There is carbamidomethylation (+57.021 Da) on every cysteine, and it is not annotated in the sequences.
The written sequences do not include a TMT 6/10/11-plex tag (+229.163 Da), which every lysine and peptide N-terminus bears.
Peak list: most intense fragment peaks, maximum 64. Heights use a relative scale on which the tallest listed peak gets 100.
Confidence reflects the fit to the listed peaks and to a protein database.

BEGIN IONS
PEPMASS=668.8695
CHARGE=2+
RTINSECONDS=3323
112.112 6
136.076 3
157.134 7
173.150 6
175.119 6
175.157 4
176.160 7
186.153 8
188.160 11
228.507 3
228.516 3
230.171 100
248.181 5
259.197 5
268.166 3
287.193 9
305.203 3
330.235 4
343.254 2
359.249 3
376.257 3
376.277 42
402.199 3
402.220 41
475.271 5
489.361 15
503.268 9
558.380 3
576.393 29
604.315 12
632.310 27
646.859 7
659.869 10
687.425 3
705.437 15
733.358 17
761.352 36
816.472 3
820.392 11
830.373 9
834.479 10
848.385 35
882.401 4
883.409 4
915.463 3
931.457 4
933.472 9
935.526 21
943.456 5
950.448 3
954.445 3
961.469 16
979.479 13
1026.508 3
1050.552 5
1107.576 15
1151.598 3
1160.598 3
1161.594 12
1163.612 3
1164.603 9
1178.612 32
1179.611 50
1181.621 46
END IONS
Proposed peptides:
1. GDTEESLK: confident
Mods: only the fixed ones
Formula: C51[13C]8H99N11[15N]2O21
Calculated monoisotopic mass: 1335.7288 Da
Precursor mass error: -3.2 ppm
Matched intensity: 62%
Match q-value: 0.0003
Protein: Superoxide dismutase [Cu-Zn] (SOD1, P00445)
Organism: Saccharomyces cerevisiae
Measured neutral mass: 1335.724 Da
Order not shown by the fragments: none
Identified fragments:
230.171,intact tag
259.197,a1
287.193,b1
359.249,y1-NH3
376.277,y1
402.220,b2
475.271,a3
489.361,y2
503.268,b3
558.380,y3-H2O
576.393,y3
604.315,a4
632.310,b4
659.869,parent-H2O++
687.425,y4-H2O
705.437,y4
733.358,a5
761.352,b5
816.472,y5-H2O
820.392,a6
830.373,b6-H2O
834.479,y5
848.385,b6
933.472,a7
935.526,y6
943.456,b7-H2O
961.469,b7
1050.552,y7

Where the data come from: In terms of species, the sample is from Saccharomyces cerevisiae. Sample details: strain: BY4743 (diploid); material: isolated nuclei. The enzyme used for digestion was trypsin. Which instrument? Q Exactive.